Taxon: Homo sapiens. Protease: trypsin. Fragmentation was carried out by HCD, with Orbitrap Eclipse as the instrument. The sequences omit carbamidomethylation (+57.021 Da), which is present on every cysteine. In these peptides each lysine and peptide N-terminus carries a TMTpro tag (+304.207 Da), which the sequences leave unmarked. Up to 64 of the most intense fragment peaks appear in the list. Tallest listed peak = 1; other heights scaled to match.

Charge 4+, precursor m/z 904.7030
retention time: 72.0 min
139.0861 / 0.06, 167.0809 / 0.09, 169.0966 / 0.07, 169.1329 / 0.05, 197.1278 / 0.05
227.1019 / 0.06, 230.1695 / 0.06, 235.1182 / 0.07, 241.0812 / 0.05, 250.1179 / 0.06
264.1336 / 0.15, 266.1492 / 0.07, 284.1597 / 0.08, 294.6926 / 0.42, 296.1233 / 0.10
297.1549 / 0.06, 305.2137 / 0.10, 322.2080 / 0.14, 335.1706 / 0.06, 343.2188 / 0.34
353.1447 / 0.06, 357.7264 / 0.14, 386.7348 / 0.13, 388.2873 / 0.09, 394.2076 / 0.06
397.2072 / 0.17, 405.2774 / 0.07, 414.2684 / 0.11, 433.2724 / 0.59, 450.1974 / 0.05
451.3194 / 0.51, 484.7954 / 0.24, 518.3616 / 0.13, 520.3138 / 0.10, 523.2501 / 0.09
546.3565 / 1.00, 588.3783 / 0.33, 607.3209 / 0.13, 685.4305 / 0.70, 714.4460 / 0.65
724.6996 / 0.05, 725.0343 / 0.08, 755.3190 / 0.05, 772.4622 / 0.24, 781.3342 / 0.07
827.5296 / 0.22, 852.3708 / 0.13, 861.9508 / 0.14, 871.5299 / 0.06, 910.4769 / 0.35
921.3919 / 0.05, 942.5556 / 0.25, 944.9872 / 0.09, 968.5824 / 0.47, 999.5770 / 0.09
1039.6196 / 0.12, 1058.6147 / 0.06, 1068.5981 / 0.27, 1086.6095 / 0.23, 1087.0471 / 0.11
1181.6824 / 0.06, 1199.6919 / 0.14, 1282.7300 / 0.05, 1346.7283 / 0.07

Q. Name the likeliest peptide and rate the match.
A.
1. QLPALDGSLM[Oxidation]GPES[Phospho]PPAQEEEAPVSPHK	almost certain

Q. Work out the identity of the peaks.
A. b2 546.3565, y3 685.4305, b4 714.4460, b1 433.2724, y1 451.3194, y6 968.5824, y2++ 294.6926, y14++ 910.4769, y3++ 343.2188, y2 588.3783, b8-H2O 1068.5981, b6 942.5556, y4 772.4622, y6++ 484.7954, b8 1086.6095, b5 827.5296, int(PALD) 397.2072, y13++ 861.9508, b9 1199.6919, a2 518.3616, y14+++ 607.3209, y4++ 386.7348, y7 1039.6196, cleaved tag 305.2137, y7++ 520.3138, int(PPAQE) 523.2501, y15-H3PO4++ 944.9872, b7 999.5770, int(PVS) 284.1597, b10 1346.7283, int(PH) 235.1182, a1 405.2774, int(PA) 169.0966, int(PPA) 266.1492, int(PAQ) 297.1549, int(PPAQ) 394.2076, b9-H2O 1181.6824, int(PE) 227.1019, a8 1058.6147, y5 871.5299, int(PV-CO) 169.1329, b10-CH4SO 1282.7300, int(PV) 197.1278

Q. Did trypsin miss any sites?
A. Zero.

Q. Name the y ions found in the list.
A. y1, y2, y3, y4, y5, y6, y7, y13 and y14.

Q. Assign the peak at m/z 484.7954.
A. For m/z 484.7954, the assignment is y6++: the last 6 residues (PVSPHK), charge 2+.

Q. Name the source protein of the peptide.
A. Protein KRI1 homolog (KRI1, Q8N9T8), residues 615 to 642.